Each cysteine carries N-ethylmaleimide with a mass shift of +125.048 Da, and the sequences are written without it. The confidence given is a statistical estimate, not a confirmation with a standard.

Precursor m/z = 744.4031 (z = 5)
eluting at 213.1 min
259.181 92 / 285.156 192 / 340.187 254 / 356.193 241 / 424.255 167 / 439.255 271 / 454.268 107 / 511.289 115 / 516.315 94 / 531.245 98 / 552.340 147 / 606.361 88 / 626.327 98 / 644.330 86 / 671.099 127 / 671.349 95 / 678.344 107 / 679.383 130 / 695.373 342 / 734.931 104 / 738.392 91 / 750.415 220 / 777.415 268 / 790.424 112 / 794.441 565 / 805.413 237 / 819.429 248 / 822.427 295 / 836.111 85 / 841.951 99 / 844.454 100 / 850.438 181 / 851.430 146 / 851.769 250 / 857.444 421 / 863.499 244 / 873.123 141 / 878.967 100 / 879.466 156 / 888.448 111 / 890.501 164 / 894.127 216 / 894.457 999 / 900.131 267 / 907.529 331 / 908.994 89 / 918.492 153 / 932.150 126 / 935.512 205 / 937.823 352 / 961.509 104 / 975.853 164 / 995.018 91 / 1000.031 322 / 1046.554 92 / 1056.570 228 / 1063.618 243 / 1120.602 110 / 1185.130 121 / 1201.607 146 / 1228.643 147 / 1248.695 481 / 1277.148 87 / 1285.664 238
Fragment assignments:
mz,ion
822.427,y13++
878.967,y14++
935.512,y15++
1000.031,y16++
1056.570,y17++
1120.602,y18++
1185.130,y19++
790.424,y19+++
1228.643,y20++
819.429,y20+++
1285.664,y21++
857.444,y21+++
900.131,y22+++
937.823,y23+++
285.156,b3
356.193,b4
695.373,b7
794.441,b8
907.529,b9
1277.148,y21-NH3++
678.344,b7-NH3
777.415,b8-NH3
890.501,b9-NH3
340.187,int PLE
439.255,int PLEV
552.340,int PLEVI
879.466,y14++ isotope
Proposed sequence: VANAPLEVIIQNSEQLELLHQFHGM[Oxidation]VFRDILK (secure, 99%)
Calculated mass: 3716.9712 Da | Precursor neutral mass: 3716.979 Da

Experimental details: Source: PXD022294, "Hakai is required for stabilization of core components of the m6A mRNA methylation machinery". The sample under study is from Drosophila melanogaster. The digestion used trypsin. Which instrument and fragmentation? Q Exactive Plus and HCD.